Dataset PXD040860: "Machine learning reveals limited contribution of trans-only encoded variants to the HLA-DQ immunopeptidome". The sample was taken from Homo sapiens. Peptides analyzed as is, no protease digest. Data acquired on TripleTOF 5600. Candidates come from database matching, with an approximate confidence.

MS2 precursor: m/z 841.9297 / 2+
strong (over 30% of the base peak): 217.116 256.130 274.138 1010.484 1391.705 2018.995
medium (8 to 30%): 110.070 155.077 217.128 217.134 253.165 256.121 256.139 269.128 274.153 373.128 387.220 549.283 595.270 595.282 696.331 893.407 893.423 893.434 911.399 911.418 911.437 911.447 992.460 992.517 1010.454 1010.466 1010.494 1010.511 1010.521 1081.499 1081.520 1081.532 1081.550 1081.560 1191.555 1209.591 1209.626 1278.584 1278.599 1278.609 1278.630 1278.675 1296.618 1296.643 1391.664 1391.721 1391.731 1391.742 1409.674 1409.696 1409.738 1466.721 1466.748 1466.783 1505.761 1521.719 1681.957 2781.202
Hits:
1) ETNLHTTNVAQSIGPT (very strong, 99%)
Calculated mass: 1681.8271 Da; Share of listed intensity explained: 41%; Cleavages seen: 9 of 15; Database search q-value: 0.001; From protein: Bone morphogenetic protein receptor type-2 (BMPR2, Q13873); Residues: 637-652; Taxon: Homo sapiens
Ion assignments:
  110.070 imm(H)
  217.116 y2
  256.130 y3-H2O
  274.138 y3
  387.220 y4
  595.282 b5
  696.331 b6
  893.407 b8-H2O
  911.418 b8
  992.460 b9-H2O
  1010.494 b9
  1081.532 b10
  1191.555 b11-H2O
  1209.591 b11
  1278.609 b12-H2O
  1296.618 b12
  1391.705 b13-H2O
  1409.696 b13
  1466.721 b14